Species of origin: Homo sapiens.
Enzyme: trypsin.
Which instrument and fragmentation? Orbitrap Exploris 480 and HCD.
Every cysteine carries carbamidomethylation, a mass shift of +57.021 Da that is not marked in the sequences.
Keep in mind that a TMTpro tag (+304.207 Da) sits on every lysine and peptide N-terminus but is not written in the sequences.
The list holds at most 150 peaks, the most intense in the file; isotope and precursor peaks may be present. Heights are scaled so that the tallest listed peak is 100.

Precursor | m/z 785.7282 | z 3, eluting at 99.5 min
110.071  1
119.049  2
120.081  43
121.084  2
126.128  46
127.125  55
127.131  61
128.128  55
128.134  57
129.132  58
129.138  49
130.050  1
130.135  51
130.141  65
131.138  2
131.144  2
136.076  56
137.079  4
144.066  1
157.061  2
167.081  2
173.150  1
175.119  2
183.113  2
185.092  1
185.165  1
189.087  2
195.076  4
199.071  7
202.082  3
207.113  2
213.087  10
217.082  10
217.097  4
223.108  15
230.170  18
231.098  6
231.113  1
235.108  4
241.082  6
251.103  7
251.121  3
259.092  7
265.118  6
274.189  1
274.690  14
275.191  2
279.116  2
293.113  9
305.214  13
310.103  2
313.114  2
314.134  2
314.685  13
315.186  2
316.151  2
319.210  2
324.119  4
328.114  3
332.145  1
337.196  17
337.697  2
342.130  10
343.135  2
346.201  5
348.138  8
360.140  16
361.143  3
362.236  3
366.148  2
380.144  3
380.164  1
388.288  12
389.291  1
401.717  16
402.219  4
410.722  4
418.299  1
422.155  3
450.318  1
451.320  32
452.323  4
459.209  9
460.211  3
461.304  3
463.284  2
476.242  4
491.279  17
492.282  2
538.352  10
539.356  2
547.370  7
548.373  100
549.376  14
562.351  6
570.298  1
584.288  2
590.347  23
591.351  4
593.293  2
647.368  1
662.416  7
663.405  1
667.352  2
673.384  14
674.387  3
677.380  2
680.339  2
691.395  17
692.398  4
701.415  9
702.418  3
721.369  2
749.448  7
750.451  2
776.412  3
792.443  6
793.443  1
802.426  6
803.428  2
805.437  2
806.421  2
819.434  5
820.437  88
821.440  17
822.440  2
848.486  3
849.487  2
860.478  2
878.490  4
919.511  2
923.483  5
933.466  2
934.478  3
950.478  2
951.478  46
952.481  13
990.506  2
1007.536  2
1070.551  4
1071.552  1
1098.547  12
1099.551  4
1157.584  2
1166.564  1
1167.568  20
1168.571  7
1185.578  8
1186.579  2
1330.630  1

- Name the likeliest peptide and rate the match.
  1) GEVTEMFSYEESNPK [99%]

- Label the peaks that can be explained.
  y1	451.32
y2	548.37
y2²⁺	274.69
y3	662.42
y4	749.45
y5	878.49
y6	1007.54
b1	362.24
b2	491.28
b3	590.35
b4	691.40
b5	820.44
b6	951.48
b7	1098.55
b8	1185.58
y5-H2O	860.48
y6-NH3	990.51
b4-H2O	673.38
b5-H2O	802.43
b6-H2O	933.47
b8-H2O	1167.57
b9-H2O	1330.63
a2	463.28
a3	562.35
a4	663.41
a5	792.44
a6	923.48
a7	1070.55
a8	1157.58
internal ES-CO	189.09
internal ES-H2O	199.07
internal SN	202.08
internal FS-CO	207.11
internal TE-H2O	213.09
internal ES	217.08
internal FS-H2O	217.10
internal SY-CO	223.11
internal TE	231.10
internal FS	235.11
internal EE-H2O	241.08
internal SY	251.10
internal MF-CO	251.12
internal EE	259.09
internal YE-CO	265.12
internal MF	279.12
internal YE	293.11
internal MFS-H2O	348.14
internal MFS	366.15
internal SYE	380.14
internal YEE	422.16
internal EVTE	459.21
F immonium	120.08
Y immonium	136.08
intact tag	305.21
reporter ion	126.13
reporter ion	127.13
reporter ion	127.13
reporter ion	128.13
reporter ion	128.13
reporter ion	129.13
reporter ion	129.14
reporter ion	130.14
reporter ion	130.14
reporter ion	131.14
reporter ion	131.14
F immonium+i	121.08
Y immonium+i	137.08
y2²⁺+i	275.19
y1+i	452.32
internal EVTE+i	460.21
b2+i	492.28
y2+i	549.38
b3+i	591.35
b4-H2O+i	674.39
b4+i	692.40
y4+i	750.45
a5+i	793.44
b5-H2O+i	803.43
b5+i	821.44
b5+2i	822.44
b6+i	952.48
a7+i	1071.55
b7+i	1099.55
b8-H2O+i	1168.57
b8+i	1186.58

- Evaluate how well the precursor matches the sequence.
  Theoretical m/z = 785.7272, thus error = +1.3 ppm.

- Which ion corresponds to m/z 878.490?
  The annotation at m/z 878.490 is y5, which stands for the last 5 residues (ESNPK), charge 1+.

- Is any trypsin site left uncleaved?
  No site was missed.